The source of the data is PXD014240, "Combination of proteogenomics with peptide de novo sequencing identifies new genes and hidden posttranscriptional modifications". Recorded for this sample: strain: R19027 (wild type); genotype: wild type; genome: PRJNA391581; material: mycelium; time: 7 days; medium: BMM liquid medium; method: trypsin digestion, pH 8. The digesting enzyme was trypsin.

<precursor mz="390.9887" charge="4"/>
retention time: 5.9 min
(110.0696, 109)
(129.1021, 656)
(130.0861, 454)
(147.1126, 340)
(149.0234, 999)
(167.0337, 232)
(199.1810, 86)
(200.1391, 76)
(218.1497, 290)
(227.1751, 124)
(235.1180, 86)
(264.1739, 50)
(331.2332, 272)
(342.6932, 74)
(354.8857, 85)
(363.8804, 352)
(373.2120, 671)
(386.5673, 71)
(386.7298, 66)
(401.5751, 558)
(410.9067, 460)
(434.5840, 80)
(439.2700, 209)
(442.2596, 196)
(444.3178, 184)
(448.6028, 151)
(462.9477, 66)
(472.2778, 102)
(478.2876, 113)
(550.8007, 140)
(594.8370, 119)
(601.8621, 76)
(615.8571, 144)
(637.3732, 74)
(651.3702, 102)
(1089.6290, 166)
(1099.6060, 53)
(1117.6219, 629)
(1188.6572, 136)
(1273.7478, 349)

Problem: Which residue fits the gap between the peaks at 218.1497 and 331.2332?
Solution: The separation is 113.0835, consistent with leucine or isoleucine (L/I) at residue mass 113.0841.

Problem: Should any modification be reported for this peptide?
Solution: No modification to report.

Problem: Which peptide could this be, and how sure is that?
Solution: LRREEAKPHILAK [0.99]

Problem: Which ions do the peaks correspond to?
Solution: 147.1126: y1, 218.1497: y2, 331.2332: y3, 444.3178: y4, 342.6932: b5++, 442.2596: b7++, 1117.6219: b9, 373.2120: b9+++, 615.8571: b10++, 410.9067: b10+++, 448.6028: b11+++, 472.2778: b12+++, 129.1021: y1-H2O, 130.0861: y1-NH3, 200.1391: y2-H2O, 1273.7478: y11-H2O, 637.3732: y11-H2O++, 1099.6060: b9-H2O, 550.8007: b9-NH3++, 1089.6290: a9, 386.7298: precursor-NH3++++, 199.1810: internal-IL-CO, 227.1751: internal-IL, 235.1180: internal-PH, 110.0696: immonium H

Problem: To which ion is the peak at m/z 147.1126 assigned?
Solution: The ion at m/z 147.1126 is y1, corresponding to the last residue (K), charge 1+.

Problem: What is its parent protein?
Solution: 2-methylcitrate dehydratase (SMACR_01359, A0A8S8ZW27), residues 506 to 518.